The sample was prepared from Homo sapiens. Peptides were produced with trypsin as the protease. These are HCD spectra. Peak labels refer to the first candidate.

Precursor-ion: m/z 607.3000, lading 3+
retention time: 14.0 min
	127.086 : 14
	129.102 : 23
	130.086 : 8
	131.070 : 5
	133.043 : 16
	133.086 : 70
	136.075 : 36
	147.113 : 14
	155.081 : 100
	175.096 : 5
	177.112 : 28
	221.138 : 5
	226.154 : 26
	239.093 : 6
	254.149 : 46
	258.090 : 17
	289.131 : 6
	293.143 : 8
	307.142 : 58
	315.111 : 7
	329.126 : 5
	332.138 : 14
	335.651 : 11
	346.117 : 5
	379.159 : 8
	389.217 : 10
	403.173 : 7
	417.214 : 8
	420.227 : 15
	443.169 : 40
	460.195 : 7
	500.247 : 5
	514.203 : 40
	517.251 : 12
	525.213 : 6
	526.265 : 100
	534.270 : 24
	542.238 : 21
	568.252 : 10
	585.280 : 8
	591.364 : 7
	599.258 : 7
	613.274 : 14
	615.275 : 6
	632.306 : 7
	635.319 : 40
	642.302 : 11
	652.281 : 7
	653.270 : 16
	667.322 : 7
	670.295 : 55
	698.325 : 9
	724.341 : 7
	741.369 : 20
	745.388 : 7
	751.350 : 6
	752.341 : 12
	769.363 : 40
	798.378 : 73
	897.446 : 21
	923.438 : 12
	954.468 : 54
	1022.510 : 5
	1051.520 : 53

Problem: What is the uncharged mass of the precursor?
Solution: First m/z − 1.00728, then × 3: 1818.878 Da.

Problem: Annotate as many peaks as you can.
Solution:
m/z 127.086: int(PG-CO)
m/z 129.102: y1-H2O
m/z 130.086: y1-NH3
m/z 133.043: imm C(cam)
m/z 136.075: imm Y
m/z 147.113: y1
m/z 155.081: int(PG)
m/z 254.149: int(GVP)
m/z 258.090: int(PC[Carbamidomethyl])
m/z 289.131: y2-H2O
m/z 307.142: y2
m/z 315.111: int(PC[Carbamidomethyl]G)
m/z 329.126: b3
m/z 346.117: int(C[Carbamidomethyl]GQ)
m/z 379.159: int(YTN)
m/z 417.214: int(PGVY)
m/z 420.227: y3
m/z 443.169: int(PC[Carbamidomethyl]GQ)
m/z 514.203: b5
m/z 526.265: y9++
m/z 534.270: y4
m/z 542.238: int(PC[Carbamidomethyl]GQV)
m/z 585.280: a6
m/z 599.258: int(PC[Carbamidomethyl]GQVG)
m/z 613.274: b6
m/z 632.306: int(PGVYTN)
m/z 635.319: y5
m/z 642.302: a7
m/z 652.281: b7-H2O
m/z 653.270: b7-NH3
m/z 670.295: b7
m/z 741.369: a8
m/z 751.350: b8-H2O
m/z 752.341: b8-NH3
m/z 769.363: b8
m/z 798.378: y6
m/z 897.446: y7
m/z 923.438: b10
m/z 954.468: y8
m/z 1022.510: b11
m/z 1051.520: y9

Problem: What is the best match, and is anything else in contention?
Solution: APC[Carbamidomethyl]GQVGVPGVYTNLC[Carbamidomethyl]K
Estimated probability: 99%